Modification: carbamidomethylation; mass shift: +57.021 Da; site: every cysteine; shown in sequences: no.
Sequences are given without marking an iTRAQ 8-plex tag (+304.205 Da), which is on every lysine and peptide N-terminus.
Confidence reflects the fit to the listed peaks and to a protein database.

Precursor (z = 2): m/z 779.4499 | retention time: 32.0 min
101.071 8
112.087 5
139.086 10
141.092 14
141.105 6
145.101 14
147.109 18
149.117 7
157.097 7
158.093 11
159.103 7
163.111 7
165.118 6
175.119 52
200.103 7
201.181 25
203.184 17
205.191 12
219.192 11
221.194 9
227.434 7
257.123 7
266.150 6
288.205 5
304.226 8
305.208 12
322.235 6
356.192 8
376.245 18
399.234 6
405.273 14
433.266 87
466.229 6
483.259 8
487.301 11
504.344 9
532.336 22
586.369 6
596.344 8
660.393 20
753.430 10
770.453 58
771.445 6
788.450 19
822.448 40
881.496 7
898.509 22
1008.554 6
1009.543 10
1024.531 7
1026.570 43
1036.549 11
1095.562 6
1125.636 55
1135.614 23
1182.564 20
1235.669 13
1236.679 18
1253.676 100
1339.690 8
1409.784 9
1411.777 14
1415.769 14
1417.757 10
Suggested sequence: QVQQPSVAQLR (confidence 99%)
Modified residues: only the fixed ones; Calculated mass: 1556.8941 Da; Precursor error: -5.7 ppm; Cleavages seen: 8 of 10; Precursor neutral mass: 1556.885 Da; Residues the ladder does not order: P5-S6, A8-Q9
Explained peaks:
Imm-Q 101.071
Imm-R-NH3 112.087
y1-NH3 158.093
y1 175.119
int(AQ) 200.103
int(QQ) 257.123
y2 288.205
int(VQQ) 356.192
y3-NH3 399.234
a1 405.273
b1 433.266
int(PSVAQ) 483.259
y4 487.301
a2 504.344
b2 532.336
y5 586.369
int(PSVAQL) 596.344
b3 660.393
y7-NH3 753.430
y7 770.453
b4-NH3 771.445
b4 788.450
y8-NH3 881.496
y8 898.509
y9-H2O 1008.554
y9-NH3 1009.543
y9 1026.570
y10 1125.636
b9-NH3 1253.676

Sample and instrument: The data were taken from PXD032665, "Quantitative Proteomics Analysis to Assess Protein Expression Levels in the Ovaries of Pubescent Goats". Sample species: Capra hircus. Proteolysis was carried out with trypsin. The measurements were made on Q Exactive HF.